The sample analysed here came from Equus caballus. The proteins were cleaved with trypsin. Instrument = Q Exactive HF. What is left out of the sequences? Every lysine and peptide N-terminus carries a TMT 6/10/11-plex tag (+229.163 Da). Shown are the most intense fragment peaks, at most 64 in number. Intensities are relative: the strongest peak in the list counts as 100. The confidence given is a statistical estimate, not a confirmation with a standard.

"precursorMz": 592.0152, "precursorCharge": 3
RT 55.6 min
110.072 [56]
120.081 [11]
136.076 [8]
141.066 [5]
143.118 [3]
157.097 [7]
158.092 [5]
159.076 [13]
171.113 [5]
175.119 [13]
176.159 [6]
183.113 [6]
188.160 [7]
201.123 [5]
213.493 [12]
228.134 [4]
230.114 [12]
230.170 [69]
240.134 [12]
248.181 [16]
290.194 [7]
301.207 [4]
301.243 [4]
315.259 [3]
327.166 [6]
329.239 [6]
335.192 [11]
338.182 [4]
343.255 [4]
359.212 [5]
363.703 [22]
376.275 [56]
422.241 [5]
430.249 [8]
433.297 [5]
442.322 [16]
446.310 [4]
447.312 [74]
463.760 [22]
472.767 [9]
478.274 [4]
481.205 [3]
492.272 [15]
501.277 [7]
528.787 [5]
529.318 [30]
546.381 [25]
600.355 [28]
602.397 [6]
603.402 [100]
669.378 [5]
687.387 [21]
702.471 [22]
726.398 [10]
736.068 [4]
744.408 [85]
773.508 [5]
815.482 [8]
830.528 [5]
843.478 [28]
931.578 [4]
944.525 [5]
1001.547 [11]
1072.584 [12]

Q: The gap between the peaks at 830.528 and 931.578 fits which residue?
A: The observed gap, 101.050, agrees with the residue mass of threonine (T), 101.048.

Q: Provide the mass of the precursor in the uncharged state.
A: The expression (m/z − 1.00728) × 3 evaluates to 1773.024 Da.

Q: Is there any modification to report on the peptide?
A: Negative.

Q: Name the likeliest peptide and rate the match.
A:
#1 EAVASGVTGAVGVAK (99%)

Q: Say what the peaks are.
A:
141.066 internal-AS-H2O
143.118 internal-AV-CO
157.097 internal-GV
159.076 internal-AS
171.113 internal-AV
183.113 internal-VT-H2O
201.123 internal-VT
228.134 internal-GAV
230.114 internal-TGA
230.170 intact tag
359.212 b1
376.275 y1
430.249 b2
447.312 y2
529.318 b3
546.381 y3
600.355 b4
603.402 y4
669.378 b5-H2O
687.387 b5
702.471 y5
726.398 b6-H2O
744.408 b6
773.508 y6
815.482 a7
830.528 y7
843.478 b7
931.578 y8
944.525 b8
1001.547 b9
1072.584 b10

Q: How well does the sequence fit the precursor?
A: The calculated m/z comes out at 592.0207, for an error of -9.2 ppm.

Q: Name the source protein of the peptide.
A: Perilipin-4 (PLIN4, A0A3Q2LFC7), residues 136 to 150.